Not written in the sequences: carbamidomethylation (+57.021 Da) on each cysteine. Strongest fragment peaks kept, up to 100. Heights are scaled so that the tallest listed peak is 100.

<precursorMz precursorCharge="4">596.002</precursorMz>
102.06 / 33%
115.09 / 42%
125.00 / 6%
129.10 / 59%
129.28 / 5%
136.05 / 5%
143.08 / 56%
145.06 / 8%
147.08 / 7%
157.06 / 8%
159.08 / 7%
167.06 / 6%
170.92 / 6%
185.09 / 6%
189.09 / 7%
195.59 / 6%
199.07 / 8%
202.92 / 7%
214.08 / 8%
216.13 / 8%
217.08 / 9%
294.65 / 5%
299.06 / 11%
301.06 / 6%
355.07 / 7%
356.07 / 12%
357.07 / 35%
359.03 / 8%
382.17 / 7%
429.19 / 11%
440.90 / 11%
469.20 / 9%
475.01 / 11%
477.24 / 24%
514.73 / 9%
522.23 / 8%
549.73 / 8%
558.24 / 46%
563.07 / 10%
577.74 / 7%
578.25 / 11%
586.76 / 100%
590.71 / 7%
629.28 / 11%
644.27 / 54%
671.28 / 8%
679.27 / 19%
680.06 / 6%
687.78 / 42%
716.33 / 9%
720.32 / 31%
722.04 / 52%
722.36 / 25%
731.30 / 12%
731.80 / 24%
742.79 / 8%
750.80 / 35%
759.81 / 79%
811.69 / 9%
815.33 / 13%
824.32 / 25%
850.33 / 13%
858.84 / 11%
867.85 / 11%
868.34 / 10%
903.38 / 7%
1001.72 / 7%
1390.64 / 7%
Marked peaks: y12++ 586.76 | y16++ 759.81 | b2 143.08 | y13++ 644.27 | y11++ 558.24 | y14++ 687.78 | a2 115.09 | y16-H2O++ 750.80 | imm. E 102.06 | y7 720.32 | y17++ 824.32 | y5 477.24 | y14-NH3++ 679.27 | y17-H2O++ 815.33 | y15++ 731.30 | y8++ 429.19 | y18-H2O++ 858.84 | b8-H2O 629.28 | y18++ 867.85 | b9-H2O 716.33 | y10++ 514.73 | int. SE 217.08 | int. SG 145.06 | int. SE-H2O 199.07 | y11-NH3++ 549.73 | int. ST 189.09 | int. AS 159.08 | y12-H2O++ 577.74
Match: AASSGTTASEGSSDGSGNHNEGSTGR (99%)
Species: Homo sapiens; Residues whose order the peaks leave open: S3-A8, G17-N18, N20-E21, G22-R26

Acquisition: Species sampled: Homo sapiens. Cleavage enzyme: trypsin. Fragmentation was done with HCD.